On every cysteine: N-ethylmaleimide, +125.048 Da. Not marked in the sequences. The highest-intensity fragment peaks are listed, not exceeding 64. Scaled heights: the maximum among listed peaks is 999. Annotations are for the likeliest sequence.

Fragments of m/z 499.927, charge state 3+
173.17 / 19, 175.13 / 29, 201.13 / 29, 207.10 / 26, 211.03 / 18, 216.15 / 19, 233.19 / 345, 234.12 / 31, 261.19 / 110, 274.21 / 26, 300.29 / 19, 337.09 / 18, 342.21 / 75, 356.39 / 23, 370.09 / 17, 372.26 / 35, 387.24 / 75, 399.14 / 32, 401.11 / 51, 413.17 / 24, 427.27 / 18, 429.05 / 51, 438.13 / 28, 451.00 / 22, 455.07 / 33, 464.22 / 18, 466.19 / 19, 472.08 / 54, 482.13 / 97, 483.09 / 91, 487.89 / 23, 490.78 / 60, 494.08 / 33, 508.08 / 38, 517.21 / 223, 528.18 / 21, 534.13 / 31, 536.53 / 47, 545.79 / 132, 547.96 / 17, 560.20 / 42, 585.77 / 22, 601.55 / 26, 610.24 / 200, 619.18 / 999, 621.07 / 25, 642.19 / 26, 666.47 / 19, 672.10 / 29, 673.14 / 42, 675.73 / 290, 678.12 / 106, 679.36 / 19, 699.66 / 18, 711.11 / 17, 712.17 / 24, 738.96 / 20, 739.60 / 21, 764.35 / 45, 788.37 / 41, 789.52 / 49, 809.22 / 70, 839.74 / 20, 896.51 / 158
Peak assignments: 175.13 = y1 | 274.21 = y2 | 387.24 = y3 | 678.12 = y6 | 896.51 = y8 | 545.79 = y10^2 | 619.18 = y11^2 | 675.73 = y12^2 | 261.19 = b2 | 610.24 = y11-18^2 | 233.19 = a2 | 517.21 = y9^2 or y4-17
Candidates:
  FLFGHSMGSFIVR | confident, 99%
Modifications: none
Theoretical neutral mass: 1496.7598 Da
Backbone bonds with an ion: 8 of 12
Measured neutral mass: 1496.759 Da
Termini: one end was not made by the enzyme
Residues whose order the peaks leave open: G4-H5, S6-M7, G8-F10

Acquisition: The proteins had been digested by trypsin. Mass spectrometer Orbitrap Fusion Lumos, fragmentation HCD. Low-resolution MS/MS; allow 0.5 m/z on fragment masses.